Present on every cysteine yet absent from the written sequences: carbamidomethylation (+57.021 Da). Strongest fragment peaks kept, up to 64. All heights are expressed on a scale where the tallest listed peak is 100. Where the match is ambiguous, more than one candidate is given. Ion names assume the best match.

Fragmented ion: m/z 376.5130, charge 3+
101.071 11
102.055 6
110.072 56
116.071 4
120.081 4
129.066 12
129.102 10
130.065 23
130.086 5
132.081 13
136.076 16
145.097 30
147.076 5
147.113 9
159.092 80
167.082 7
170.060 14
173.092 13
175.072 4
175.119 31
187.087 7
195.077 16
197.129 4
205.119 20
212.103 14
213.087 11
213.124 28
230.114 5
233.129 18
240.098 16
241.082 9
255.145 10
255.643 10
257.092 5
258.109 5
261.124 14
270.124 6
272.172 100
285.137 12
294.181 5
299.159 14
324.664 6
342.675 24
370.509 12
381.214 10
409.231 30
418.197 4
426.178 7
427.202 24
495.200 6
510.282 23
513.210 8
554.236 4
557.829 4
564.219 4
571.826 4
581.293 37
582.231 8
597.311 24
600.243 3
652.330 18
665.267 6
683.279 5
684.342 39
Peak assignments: y1 +R at 175.119, y2 +P at 272.172, y3 +H at 409.231, y3^2 at 205.119, y4 +T at 510.282, y4^2 at 255.643, y5 +S at 597.311, y5^2 at 299.159, y6 +S at 684.342, y6^2 at 342.675, b2 +QE at 258.109, y2-NH3 at 255.145, y7-NH3^2 at 427.202, b2-H2O at 240.098, b2-NH3 at 241.082, b3-H2O at 426.178, b4-H2O at 513.210, b5-H2O at 600.243, a1 at 101.071, a2 at 230.114, precursor-H2O^3 at 370.509, internal SS-CO at 147.076, internal SS at 175.072, immonium E at 102.055, immonium H at 110.072, immonium W at 159.092
First choice: QEWSSTHPR (very high, 99%)
Mods: none; Elemental formula: C48H70N16O16; Calculated monoisotopic mass: 1126.5156 Da; Cleavages seen: 7 of 8; Measured neutral mass: 1126.517 Da; Order not fixed by the main ion series: Q1-E2

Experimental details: Taxon: Homo sapiens. Conditions of this sample: material: stimulated saliva; extract: LysC and trypsin digest; method: nano-LC C18 reversed phase, Q Exactive HF, top12 DDA HCD. Digested with trypsin. The fragmentation method was HCD.